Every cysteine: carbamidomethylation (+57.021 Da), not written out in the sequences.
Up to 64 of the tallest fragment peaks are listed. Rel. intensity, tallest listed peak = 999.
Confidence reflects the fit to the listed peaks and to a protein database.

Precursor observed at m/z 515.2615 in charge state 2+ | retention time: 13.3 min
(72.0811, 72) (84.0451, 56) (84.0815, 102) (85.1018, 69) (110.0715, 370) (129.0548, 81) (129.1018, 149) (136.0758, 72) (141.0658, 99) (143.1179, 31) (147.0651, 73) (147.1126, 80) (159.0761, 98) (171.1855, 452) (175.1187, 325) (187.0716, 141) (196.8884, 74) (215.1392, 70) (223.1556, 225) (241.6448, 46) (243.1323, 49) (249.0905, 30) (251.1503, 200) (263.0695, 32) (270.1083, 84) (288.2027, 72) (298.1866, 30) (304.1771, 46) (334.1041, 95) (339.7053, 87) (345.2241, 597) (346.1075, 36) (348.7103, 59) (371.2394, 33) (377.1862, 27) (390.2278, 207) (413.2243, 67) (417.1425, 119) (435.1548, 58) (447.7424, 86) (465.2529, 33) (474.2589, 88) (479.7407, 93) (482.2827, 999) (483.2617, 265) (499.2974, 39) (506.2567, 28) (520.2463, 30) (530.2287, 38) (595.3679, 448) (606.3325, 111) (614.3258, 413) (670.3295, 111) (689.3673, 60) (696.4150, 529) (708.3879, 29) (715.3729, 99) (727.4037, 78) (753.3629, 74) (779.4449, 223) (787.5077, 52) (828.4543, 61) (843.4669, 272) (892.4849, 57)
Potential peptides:
#1 ADM[Oxidation]TLHGLR - 99%
PTMs: oxidation on M3
Molecular formula: C42H72N14O14S
Error: +1.1 ppm
Intensity explained: 60%
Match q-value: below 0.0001
Organism: Sordaria macrospora
Observed mass: 1028.508 Da
Peak assignments: imm(H) = 110.0715 | a2 = 159.0761 | y1 = 175.1187 | b2 = 187.0716 | int TL = 215.1392 | int LH-CO = 223.1556 | y4++ = 241.6448 | int M[Oxidation]T = 249.0905 | int LH = 251.1503 | int DM[Oxidation] = 263.0695 | b3-CH4SO = 270.1083 | y2 = 288.2027 | y5++ = 298.1866 | b3 = 334.1041 | y6-H2O++ = 339.7053 | y3 = 345.2241 | y6++ = 348.7103 | y7-H2O++ = 413.2243 | b4-H2O = 417.1425 | b4 = 435.1548 | y8-CH4SO++ = 447.7424 | y4-NH3 = 465.2529 | y8++ = 479.7407 | y4 = 482.2827 | prec-CH4SO++ = 483.2617 | prec-H2O++ = 506.2567 | b5-H2O = 530.2287 | y5 = 595.3679 | y6 = 696.4150

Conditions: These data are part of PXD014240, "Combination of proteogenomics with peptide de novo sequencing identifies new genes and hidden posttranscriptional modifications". The origin of the sample is Sordaria macrospora. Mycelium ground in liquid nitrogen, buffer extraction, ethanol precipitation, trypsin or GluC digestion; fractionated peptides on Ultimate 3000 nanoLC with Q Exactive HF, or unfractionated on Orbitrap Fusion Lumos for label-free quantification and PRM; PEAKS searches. Sample conditions: strain: R19027 (wild type); genotype: wild type; genome: PRJNA391581; material: mycelium; time: 7 days; medium: BMM liquid medium; method: trypsin digestion, pH 8. Proteolysis: trypsin.